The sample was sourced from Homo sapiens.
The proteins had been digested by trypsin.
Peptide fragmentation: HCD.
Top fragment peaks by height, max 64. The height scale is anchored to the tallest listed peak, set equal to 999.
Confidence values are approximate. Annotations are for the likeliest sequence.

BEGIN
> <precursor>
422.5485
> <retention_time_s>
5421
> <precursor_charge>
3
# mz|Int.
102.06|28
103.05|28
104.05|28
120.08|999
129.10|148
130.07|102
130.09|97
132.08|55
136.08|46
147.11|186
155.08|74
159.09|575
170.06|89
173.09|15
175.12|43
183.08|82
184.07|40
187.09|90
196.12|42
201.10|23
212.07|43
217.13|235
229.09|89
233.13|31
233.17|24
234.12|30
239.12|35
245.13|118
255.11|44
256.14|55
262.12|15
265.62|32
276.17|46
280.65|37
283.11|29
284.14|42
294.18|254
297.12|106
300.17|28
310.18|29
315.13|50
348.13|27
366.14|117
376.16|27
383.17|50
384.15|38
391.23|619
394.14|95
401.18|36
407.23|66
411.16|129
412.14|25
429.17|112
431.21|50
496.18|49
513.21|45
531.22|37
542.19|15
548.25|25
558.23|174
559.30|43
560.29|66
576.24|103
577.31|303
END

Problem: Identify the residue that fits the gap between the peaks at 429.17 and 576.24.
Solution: The match is phenylalanine (F): gap 147.07, residue mass 147.07.

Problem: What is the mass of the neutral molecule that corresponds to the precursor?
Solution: By the relation M = (m/z − 1.00728) × 3, M is 1264.624 Da.

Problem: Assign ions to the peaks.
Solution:
ion	m/z
y1	147.11
y2	294.18
y3	391.23
y3++	196.12
y4	577.31
b3	315.13
b4	429.17
b5	576.24
y1-H2O	129.10
y1-NH3	130.09
y2-H2O	276.17
y4-H2O	559.30
y4-NH3	560.29
y4-NH3++	280.65
b2-H2O	183.08
b3-H2O	297.12
b4-H2O	411.16
b4-NH3	412.14
b5-H2O	558.23
a1	102.06
a2	173.09
a4	401.18
a5	548.25
internal NN-CO	201.10
internal PF-CO	217.13
internal NN	229.09
internal NF-CO	234.12
internal PF	245.13
internal WP-CO	256.14
internal NF	262.12
internal WP	284.14
internal LW	300.17
internal NNF	376.16
internal WPF	431.21
Imm-F	120.08
Imm-W	159.09

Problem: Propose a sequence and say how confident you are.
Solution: EANNFLWPFK
ID confidence: very strong
Close rivals: nothing close

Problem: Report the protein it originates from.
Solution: Large ribosomal subunit protein uL30 (RPL7, P18124), residues 203 to 212.

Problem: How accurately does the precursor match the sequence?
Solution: The computed m/z is 422.5486; the error is therefore -0.3 ppm.